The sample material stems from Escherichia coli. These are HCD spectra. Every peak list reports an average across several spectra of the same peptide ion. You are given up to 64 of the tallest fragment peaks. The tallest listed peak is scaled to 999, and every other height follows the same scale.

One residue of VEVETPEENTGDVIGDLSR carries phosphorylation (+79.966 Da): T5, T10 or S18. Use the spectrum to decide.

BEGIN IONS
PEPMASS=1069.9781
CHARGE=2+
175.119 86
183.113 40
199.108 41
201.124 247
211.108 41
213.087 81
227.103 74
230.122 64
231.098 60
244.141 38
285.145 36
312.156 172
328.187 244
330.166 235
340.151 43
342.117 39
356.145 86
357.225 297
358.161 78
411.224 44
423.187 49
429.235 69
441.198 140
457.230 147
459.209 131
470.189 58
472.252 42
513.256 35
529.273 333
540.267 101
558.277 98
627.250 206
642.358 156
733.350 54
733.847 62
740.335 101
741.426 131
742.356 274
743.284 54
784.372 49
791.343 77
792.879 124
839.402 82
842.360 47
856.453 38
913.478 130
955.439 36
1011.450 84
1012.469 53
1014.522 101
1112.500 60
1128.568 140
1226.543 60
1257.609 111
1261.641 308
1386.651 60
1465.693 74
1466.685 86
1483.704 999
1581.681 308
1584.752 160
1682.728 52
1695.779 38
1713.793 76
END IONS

The answer is S18, corresponding to VEVETPEENTGDVIGDLS(ph)R. It is S18, and not T10, that fits y5 at 627.250, y6 at 740.335 and y7 at 839.402. With the modification on S18 there is a fit to y5 at 627.250, y6 at 740.335 and y14 at 1581.681; with it on T5 there is not.

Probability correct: 99%
Assignments: 175.119 y1, 342.117 y2, 627.250 y5, 740.335 y6, 839.402 y7, 1011.450 y9, 1112.500 y10, 1226.543 y11, 1581.681 y14, 791.343 y14^2, 1682.728 y15, 328.187 b3, 457.230 b4, 558.277 b5, 784.372 b7, 244.141 y2-98, 357.225 y3-98, 472.252 y4-98, 529.273 y5-98, 642.358 y6-98, 741.426 y7-98, 856.453 y8-98, 913.478 y9-98, 1014.522 y10-98, 1128.568 y11-98, 1257.609 y12-98, 1386.651 y13-98, 1483.704 y14-98, 742.356 y14-98^2, 1584.752 y15-98, 792.879 y15-98^2, 1713.793 y16-98, 211.108 b2-18, 540.267 b5-18, 201.124 a2, 429.235 a4, 199.108 int TP, 213.087 int ET-18, 227.103 int PE, 231.098 int ET, 312.156 int VET-18, 330.166 int VET, 340.151 int EVE-18, 356.145 int PEE, 358.161 int EVE, 459.209 int EVET, 470.189 int PEEN, 1012.469 y9 isotope